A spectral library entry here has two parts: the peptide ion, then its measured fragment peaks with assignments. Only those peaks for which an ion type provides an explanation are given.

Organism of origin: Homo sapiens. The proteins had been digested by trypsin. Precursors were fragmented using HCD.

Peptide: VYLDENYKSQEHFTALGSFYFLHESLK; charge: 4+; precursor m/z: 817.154
110.072	19	immonium H
120.081	53	immonium F
129.103	14	y_1-H2O+
130.087	5	y_1-NH3+
136.076	100	immonium Y
147.113	14	y_1+
235.144	80	a_2+
263.140	51	b_2+
347.230	11	y_3+
437.246	12	y_7++
476.275	17	y_4+
518.778	14	y_8++
592.312	13	y_9++
613.331	37	y_5+
726.419	31	y_6+
747.705	5	y_19+++
751.620	12	y_25++++
751.870	31	y_25++++ iso1
752.123	21	y_25++++ iso2
792.390	6	y_26++++
806.923	12	y_14++
873.483	52	y_7+
913.436	10	b_15++
964.142	18	y_24+++
969.953	5	b_16++
1001.835	22	y_25+++
1002.162	58	y_25+++ iso1
1032.985	16	b_18-H2O++
1036.549	24	y_8+
1041.992	12	b_18++
1106.528	12	b_19-H2O++
1183.599	12	y_9+
1197.074	12	b_20++
1270.647	10	y_10+
1327.676	25	y_11+
Estimated probability: 99%

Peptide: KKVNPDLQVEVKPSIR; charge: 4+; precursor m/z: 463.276
129.101	48	b_2++
173.128	10	int. SI-CO
175.118	12	y_1+
183.112	8	int. SI-H2O
201.122	13	int. SI
213.086	12	int. PD
228.169	7	int. KV
229.117	12	int. DL
236.646	7	y_4++
240.169	3	b_2-NH3+
242.149	11	int. LQ
275.669	4	b_5-NH3++
300.693	5	y_5++
326.168	3	int. PDL
333.183	13	b_6-NH3++
341.696	8	b_6++
350.227	4	y_6++
356.264	4	b_3+
357.175	6	int. DLQ
375.233	8	y_3+
405.743	10	y_7-H2O++
414.748	4	y_7++
453.279	16	b_4-NH3+
453.753	5	b_8-NH3++
454.228	5	int. PDLQ
455.257	6	y_4-NH3+
460.930	4	y_12+++
470.306	8	b_4+
472.285	100	y_4+
519.306	10	y_9-H2O++
519.798	17	y_9-NH3++
584.852	8	y_10++
600.379	28	y_5+
642.365	4	y_11++
665.357	7	b_6-NH3+
682.383	9	b_6+
699.447	22	y_6+
795.470	3	b_7+
828.489	29	y_7+
923.529	4	b_8+
927.557	15	y_8+
Estimated probability: 99%